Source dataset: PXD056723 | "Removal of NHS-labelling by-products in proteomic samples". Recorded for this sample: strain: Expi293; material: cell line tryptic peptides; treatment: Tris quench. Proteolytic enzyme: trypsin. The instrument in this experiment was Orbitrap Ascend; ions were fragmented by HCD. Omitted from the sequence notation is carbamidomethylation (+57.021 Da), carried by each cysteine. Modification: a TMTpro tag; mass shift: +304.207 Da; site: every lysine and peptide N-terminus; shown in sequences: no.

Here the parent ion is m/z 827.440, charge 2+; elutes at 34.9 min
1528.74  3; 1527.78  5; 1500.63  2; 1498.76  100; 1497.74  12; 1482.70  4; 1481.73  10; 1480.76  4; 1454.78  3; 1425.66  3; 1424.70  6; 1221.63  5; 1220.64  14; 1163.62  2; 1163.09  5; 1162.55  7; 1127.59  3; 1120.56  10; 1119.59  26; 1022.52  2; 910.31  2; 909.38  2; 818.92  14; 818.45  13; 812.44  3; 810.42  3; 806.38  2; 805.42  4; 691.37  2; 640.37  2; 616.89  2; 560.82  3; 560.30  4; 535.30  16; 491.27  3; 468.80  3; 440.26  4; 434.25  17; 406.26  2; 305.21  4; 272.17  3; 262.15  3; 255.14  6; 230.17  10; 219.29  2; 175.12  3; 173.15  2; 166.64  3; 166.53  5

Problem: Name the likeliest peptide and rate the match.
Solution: ETPPNGNLSPAPR
Est. probability: 0.99
Alternative assignments: none

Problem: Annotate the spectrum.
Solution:
  1119.59 y11
  434.25 b1
  535.30 b2
  818.92 parent-NH3++
  1220.64 y12
  818.45 parent-H2O++
  255.14 y2-NH3
  560.30 y11++
  440.26 y4
  305.21 tag ion
  272.17 y2
  175.12 y1
  1127.59 b8
  406.26 a1
  1022.52 y10
  640.37 y6

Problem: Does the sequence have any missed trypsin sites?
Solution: None.

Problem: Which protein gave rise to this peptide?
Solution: Protein PRRC2A (PRRC2A, P48634, Homo sapiens), residues 996 to 1008.